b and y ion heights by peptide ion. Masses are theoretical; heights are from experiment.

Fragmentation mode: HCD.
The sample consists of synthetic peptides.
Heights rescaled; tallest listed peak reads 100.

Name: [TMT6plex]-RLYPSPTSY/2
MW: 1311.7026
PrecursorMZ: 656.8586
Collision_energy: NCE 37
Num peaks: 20
182.081 85 y1+
269.113 77 y2+
370.161 10 y3+
380.239 42 b4++
386.271 54 b1+
423.755 84 b5++
467.214 57 y4+
472.282 37 b6++
499.355 23 b2+
522.806 71 b7++
554.246 11 y5+
566.322 35 b8++
651.298 19 y6+
662.419 83 b3+
759.471 10 b4+
814.362 5 y7+
846.503 100 b5+
943.556 4 b6+
1044.604 16 b7+
1131.636 7 b8+

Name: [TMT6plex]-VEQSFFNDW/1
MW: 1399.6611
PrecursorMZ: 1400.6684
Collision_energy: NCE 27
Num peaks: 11
329.239 9 b1+
458.281 15 b2+
581.235 1 y4+
586.340 21 b3+
673.372 22 b4+
820.440 33 b5+
943.394 1 y7+
967.509 36 b6+
1072.437 3 y8+
1081.552 27 b7+
1196.578 100 b8+

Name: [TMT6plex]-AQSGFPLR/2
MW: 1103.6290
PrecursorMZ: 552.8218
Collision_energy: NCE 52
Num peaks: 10
175.119 100 y1+
301.207 56 b1+
385.256 21 y3+
429.266 46 b2+
516.298 42 b3+
532.324 4 y4+
573.319 96 b4+
589.346 5 y5+
676.378 7 y6+
720.388 14 b5+

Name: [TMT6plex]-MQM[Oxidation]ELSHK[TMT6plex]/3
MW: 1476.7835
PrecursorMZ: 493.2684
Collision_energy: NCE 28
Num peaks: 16
257.171 92 y2++
300.687 58 y3++
357.229 32 y4++
361.211 3 b1+
376.276 79 y1+
421.750 4 y5++
489.269 32 b2+
513.335 83 y2+
551.765 9 b7++
600.367 100 y3+
636.305 18 b3+
713.451 17 y4+
765.347 62 b4+
842.493 4 y5+
878.431 19 b5+
965.463 20 b6+

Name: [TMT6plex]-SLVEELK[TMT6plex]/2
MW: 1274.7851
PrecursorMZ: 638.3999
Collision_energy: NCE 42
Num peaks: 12
317.202 100 b1+
376.276 81 y1+
430.286 98 b2+
489.360 51 y2+
529.355 55 b3+
618.402 28 y3+
658.397 61 b4+
747.445 47 y4+
787.440 73 b5+
846.513 39 y5+
900.524 29 b6+
959.597 19 y6+

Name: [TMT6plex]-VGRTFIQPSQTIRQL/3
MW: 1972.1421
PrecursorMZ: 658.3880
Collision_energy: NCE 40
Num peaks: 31
132.102 8 y1+
260.160 6 y2+
271.684 28 b3++
322.208 12 b4++
329.239 19 b1+
386.260 9 b2+
395.742 31 b5++
416.262 24 y3+
452.284 30 b6++
471.772 4 y8++
516.314 91 b7++
529.346 15 y4+
542.361 4 b3+
564.840 8 b8++
608.356 52 b9++
630.393 20 y5+
643.409 3 b4+
672.385 54 b10++
722.909 32 b11++
758.452 17 y6+
779.451 13 b12++
790.477 10 b5+
822.963 4 y14++
845.484 32 y7+
903.561 12 b6+
942.537 100 y8+
1031.620 16 b7+
1070.595 22 y9+
1183.679 8 y10+
1330.748 6 y11+
1431.795 4 y12+

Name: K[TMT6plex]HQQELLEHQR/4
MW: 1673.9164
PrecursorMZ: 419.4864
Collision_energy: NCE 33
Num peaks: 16
175.119 49 y1+
220.622 39 y3++
248.166 77 b2++
303.178 44 y2+
312.195 36 b3++
341.685 15 y5++
376.224 38 b4++
440.236 89 y3+
440.746 100 b5++
462.749 16 y7++
495.324 48 b2+
497.288 49 b6++
569.279 62 y4+
682.363 31 y5+
795.447 14 y6+
924.490 17 y7+

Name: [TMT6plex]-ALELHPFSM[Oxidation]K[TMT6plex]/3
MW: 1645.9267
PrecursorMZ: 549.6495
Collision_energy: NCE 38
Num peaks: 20
262.159 2 y2++
301.207 11 b1+
305.675 4 y3++
376.276 20 y1+
379.209 5 y4++
397.242 31 b5++
414.291 12 b2+
427.736 39 y5++
445.768 5 b6++
496.265 1 y6++
519.303 6 b7++
523.311 6 y2+
543.334 99 b3+
562.819 2 b8++
610.343 28 y3+
636.336 2 b9++
656.418 100 b4+
757.412 10 y4+
793.477 25 b5+
854.464 10 y5+

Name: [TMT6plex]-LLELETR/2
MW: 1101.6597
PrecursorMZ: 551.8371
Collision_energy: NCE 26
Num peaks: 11
175.119 14 y1+
276.167 100 y2+
343.254 11 b1+
456.338 6 b2+
518.293 16 y4+
585.381 23 b3+
647.336 3 y5+
698.465 13 b4+
760.420 12 y6+
827.508 94 b5+
928.555 10 b6+

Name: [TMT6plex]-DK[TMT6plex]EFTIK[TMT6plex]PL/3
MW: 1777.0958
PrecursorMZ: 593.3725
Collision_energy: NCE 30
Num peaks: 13
229.155 83 y2+
345.197 46 b1+
351.731 29 b2++
416.252 100 b3++
489.787 67 b4++
540.310 79 b5++
586.413 46 y3+
596.853 63 b6++
699.497 21 y4+
717.460 46 y8++
775.482 79 b7++
800.544 21 y5+
947.613 12 y6+

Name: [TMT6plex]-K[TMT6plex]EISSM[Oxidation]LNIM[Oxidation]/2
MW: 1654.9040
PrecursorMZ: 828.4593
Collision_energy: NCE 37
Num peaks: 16
166.053 53 y1+
279.137 33 y2+
393.180 4 y3+
502.313 93 b5++
575.831 100 b6++
587.428 22 b1+
632.373 44 b7++
689.394 96 b8++
716.471 38 b2+
745.936 7 b9++
829.555 24 b3+
916.587 24 b4+
1003.619 36 b5+
1150.654 16 b6+
1263.738 4 b7+
1377.781 7 b8+